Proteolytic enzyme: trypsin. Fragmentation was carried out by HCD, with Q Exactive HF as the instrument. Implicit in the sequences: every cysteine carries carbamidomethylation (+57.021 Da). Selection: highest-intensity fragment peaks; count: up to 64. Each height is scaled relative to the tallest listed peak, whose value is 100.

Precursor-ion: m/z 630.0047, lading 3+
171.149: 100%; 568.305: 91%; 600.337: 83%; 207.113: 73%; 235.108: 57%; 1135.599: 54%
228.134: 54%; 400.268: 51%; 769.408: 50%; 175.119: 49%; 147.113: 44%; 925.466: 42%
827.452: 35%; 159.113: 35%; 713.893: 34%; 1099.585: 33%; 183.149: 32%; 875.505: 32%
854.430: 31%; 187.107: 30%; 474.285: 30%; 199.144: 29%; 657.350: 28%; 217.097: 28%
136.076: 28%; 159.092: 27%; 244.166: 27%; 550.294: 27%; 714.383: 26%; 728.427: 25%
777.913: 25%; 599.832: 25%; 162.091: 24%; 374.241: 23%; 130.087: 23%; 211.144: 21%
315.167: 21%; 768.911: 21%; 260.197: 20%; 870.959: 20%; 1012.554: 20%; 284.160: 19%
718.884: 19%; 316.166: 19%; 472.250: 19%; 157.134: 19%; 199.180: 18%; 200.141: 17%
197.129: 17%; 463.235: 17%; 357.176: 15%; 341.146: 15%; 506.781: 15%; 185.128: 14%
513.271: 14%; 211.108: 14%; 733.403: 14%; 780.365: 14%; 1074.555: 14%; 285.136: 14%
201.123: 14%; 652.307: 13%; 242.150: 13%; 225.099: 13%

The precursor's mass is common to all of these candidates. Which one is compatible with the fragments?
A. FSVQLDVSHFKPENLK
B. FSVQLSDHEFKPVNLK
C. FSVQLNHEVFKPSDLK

Candidate A.

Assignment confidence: secure
Annotation: 600.337 y5; 207.113 a2; 235.108 b2; 228.134 int VQ; 769.408 y13-NH3++; 147.113 y1; 827.452 y14++; 159.113 int SV-CO; 713.893 y12++; 1099.585 y9; 875.505 y7; 187.107 int SV; 657.350 y11++; 217.097 b2-H2O; 550.294 y9++; 728.427 y6; 777.913 y13++; 599.832 y10++; 374.241 y3; 130.087 y1-NH3; 315.167 int SVQ; 768.911 y13-H2O++; 260.197 y2; 870.959 y15++; 1012.554 y8; 316.166 b3-H2O; 200.141 int VQ-CO; 357.176 int QLD; 341.146 int PEN; 506.781 y8++; 285.136 int HF; 242.150 int QL; 225.099 int SH